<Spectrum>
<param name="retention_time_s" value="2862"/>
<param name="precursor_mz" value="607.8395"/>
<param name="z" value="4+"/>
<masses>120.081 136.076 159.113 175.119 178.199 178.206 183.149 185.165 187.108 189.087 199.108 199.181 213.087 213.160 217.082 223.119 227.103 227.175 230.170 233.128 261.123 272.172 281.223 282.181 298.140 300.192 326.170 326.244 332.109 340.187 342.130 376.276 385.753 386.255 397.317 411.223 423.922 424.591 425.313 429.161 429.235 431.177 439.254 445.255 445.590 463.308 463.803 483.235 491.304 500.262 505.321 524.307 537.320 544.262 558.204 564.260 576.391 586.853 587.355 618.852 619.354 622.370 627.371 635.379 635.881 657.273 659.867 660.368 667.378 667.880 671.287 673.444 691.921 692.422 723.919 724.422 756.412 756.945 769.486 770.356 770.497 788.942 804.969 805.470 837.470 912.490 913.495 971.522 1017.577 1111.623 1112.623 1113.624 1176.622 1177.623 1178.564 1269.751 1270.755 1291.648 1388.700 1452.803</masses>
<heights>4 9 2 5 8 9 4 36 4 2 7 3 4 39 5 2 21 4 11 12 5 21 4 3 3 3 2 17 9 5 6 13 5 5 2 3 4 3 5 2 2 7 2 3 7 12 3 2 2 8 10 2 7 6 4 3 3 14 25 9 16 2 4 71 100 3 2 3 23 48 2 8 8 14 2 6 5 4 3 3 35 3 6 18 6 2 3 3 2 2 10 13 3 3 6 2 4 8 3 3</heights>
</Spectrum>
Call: VLIVSEDPELPYM[+15.9949]RPPLSK[+229.1629] - 99%
Error: +0.1 ppm | Matched intensity: 54% | Bonds covered: 14 of 18 | Protein match: Apoptosis-inducing factor 1, mitochondrial (Aifm1, Q9Z0X1) | Location: 158-176 | Order taken from the database: V1-L2, S5-D7, P8-E9
Fragment ions: 635.881 is y9-CH4SO²⁺ M+1, 635.379 is y9-CH4SO²⁺, 213.160 is b2, 185.165 is a2, 770.497 is y5, 667.378 is y9²⁺, 326.244 is b3, 586.853 is y8-CH4SO²⁺, 376.276 is y1, 463.308 is y2, 230.170 is intact tag, 505.321 is y7-CH4SO²⁺, 618.852 is y8²⁺, 136.076 is imm. Y, 332.109 is internal-SED, 691.921 is y10-CH4SO²⁺, 673.444 is y4, 537.320 is y7²⁺, 431.177 is internal-VSED, 342.130 is internal-EDP, 340.187 is internal-PEL, 756.412 is b7, 385.753 is y5²⁺, 425.313 is b4, 564.260 is internal-PYM[+15.9949]R, 300.192 is internal-IVS, 282.181 is internal-IVS-H2O, 463.803 is y6²⁺, 445.255 is y9³⁺, 576.391 is y3, 397.317 is a4, 1269.751 is y9-CH4SO, 723.919 is y10²⁺, 429.235 is internal-IVSE, 429.161 is internal-SEDP

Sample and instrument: In terms of species, the sample is from Mus musculus. Sample details: run type: fraction series; material: liver; genotype: Hlcs floxed; time: 24 h fasted; tmt mix: eGFP-injected control and iCre-injected Hlcs liver knockout; fraction: 2. The digesting enzyme was trypsin. MS/MS on Orbitrap Fusion Lumos, fragmentation by HCD.